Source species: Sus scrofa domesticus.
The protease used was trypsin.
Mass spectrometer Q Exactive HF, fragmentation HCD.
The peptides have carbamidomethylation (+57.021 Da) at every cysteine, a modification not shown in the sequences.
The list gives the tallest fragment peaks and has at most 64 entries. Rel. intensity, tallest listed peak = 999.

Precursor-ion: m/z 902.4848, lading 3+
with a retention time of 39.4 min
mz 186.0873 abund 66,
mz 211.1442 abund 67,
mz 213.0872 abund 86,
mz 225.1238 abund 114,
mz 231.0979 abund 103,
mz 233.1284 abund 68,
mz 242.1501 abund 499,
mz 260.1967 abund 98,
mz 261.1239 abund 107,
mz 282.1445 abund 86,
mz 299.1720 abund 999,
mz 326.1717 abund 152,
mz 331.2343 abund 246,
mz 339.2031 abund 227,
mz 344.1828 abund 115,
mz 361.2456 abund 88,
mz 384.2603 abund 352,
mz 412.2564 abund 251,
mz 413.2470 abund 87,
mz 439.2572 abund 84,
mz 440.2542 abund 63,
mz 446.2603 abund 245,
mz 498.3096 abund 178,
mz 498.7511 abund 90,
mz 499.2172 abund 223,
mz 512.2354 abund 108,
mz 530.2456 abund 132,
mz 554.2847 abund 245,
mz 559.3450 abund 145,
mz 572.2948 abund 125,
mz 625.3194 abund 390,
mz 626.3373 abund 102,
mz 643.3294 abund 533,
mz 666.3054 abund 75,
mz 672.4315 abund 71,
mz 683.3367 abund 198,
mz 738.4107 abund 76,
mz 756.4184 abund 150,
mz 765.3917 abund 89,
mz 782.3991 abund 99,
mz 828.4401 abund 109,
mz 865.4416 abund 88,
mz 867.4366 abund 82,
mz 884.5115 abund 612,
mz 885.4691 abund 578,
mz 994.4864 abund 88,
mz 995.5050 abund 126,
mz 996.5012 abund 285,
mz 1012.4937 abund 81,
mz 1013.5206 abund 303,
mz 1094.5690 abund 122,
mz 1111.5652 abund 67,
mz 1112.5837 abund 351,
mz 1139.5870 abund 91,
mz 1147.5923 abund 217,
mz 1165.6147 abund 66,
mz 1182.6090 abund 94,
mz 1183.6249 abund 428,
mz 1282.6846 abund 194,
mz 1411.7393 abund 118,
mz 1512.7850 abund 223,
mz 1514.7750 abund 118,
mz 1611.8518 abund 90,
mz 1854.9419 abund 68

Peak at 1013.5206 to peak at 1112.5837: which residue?
The step is 99.0631; valine (V) has residue mass 99.0684 and matches it.

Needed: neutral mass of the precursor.
The neutral mass is 2704.433 Da, from (m/z − 1.00728) × 3.

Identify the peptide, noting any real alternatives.
  LQGLPLQTNEVTEVAVQGGCIHTLK - 99%

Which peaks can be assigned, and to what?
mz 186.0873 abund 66 int(QG),
mz 211.1442 abund 67 int(LP),
mz 213.0872 abund 86 int(TE-H2O),
mz 225.1238 abund 114 b2-NH3,
mz 231.0979 abund 103 int(TE),
mz 233.1284 abund 68 ?,
mz 242.1501 abund 499 b2,
mz 260.1967 abund 98 y2,
mz 261.1239 abund 107 ?,
mz 282.1445 abund 86 b3-NH3,
mz 299.1720 abund 999 b3,
mz 326.1717 abund 152 ?,
mz 331.2343 abund 246 ?,
mz 339.2031 abund 227 int(PLQ),
mz 344.1828 abund 115 ?,
mz 361.2456 abund 88 y3,
mz 384.2603 abund 352 a4,
mz 412.2564 abund 251 b4,
mz 413.2470 abund 87 ?,
mz 439.2572 abund 84 ?,
mz 440.2542 abund 63 int(PLQT),
mz 446.2603 abund 245 ?,
mz 498.3096 abund 178 ?,
mz 498.7511 abund 90 y9-NH3²⁺,
mz 499.2172 abund 223 ?,
mz 512.2354 abund 108 ?,
mz 530.2456 abund 132 ?,
mz 554.2847 abund 245 ?,
mz 559.3450 abund 145 ?,
mz 572.2948 abund 125 ?,
mz 625.3194 abund 390 ?,
mz 626.3373 abund 102 ?,
mz 643.3294 abund 533 ?,
mz 666.3054 abund 75 ?,
mz 672.4315 abund 71 ?,
mz 683.3367 abund 198 int(PLQTNE),
mz 738.4107 abund 76 ?,
mz 756.4184 abund 150 ?,
mz 765.3917 abund 89 ?,
mz 782.3991 abund 99 ?,
mz 828.4401 abund 109 y7,
mz 865.4416 abund 88 ?,
mz 867.4366 abund 82 ?,
mz 884.5115 abund 612 ?,
mz 885.4691 abund 578 y8,
mz 994.4864 abund 88 ?,
mz 995.5050 abund 126 y9-H2O,
mz 996.5012 abund 285 y9-NH3,
mz 1012.4937 abund 81 ?,
mz 1013.5206 abund 303 y9,
mz 1094.5690 abund 122 ?,
mz 1111.5652 abund 67 ?,
mz 1112.5837 abund 351 y10,
mz 1139.5870 abund 91 ?,
mz 1147.5923 abund 217 y21²⁺,
mz 1165.6147 abund 66 y11-H2O,
mz 1182.6090 abund 94 ?,
mz 1183.6249 abund 428 y11,
mz 1282.6846 abund 194 y12,
mz 1411.7393 abund 118 y13,
mz 1512.7850 abund 223 y14,
mz 1514.7750 abund 118 ?,
mz 1611.8518 abund 90 y15,
mz 1854.9419 abund 68 y17